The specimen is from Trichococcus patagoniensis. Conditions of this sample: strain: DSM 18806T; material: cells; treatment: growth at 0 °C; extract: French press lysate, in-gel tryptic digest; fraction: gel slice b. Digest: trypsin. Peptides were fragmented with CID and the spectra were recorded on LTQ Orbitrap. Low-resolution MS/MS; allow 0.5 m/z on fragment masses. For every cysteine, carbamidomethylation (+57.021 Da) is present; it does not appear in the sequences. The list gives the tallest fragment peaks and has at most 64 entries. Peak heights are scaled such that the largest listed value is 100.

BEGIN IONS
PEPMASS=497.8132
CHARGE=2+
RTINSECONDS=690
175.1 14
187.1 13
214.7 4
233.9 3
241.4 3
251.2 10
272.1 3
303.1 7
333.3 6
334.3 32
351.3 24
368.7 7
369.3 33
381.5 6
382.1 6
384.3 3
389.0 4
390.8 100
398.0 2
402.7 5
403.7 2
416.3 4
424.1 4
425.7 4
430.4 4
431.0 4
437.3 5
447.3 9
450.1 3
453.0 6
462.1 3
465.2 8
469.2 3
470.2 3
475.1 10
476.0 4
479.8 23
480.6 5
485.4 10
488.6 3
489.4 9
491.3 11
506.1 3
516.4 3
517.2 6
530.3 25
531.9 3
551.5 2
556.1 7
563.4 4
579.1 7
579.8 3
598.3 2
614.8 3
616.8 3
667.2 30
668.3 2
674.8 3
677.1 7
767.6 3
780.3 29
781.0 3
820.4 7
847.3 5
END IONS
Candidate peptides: {"TIIHNIKR": "99%"}
Mods: none
Monoisotopic mass: 993.6083 Da
Mass error: +3.5 ppm
Matched intensity: 48%
Cleavages seen: 6 of 7
Order not shown by the fragments: T1-I2
Annotation: y1 = 175.1, y2 = 303.1, y3 = 416.3, y4 = 530.3, y5 = 667.2, y5++ = 334.3, y6 = 780.3, y6++ = 390.8, b4 = 465.2, b7 = 820.4, a2 = 187.1, y7++ or b4-H2O = 447.3, y5 isotope = 668.3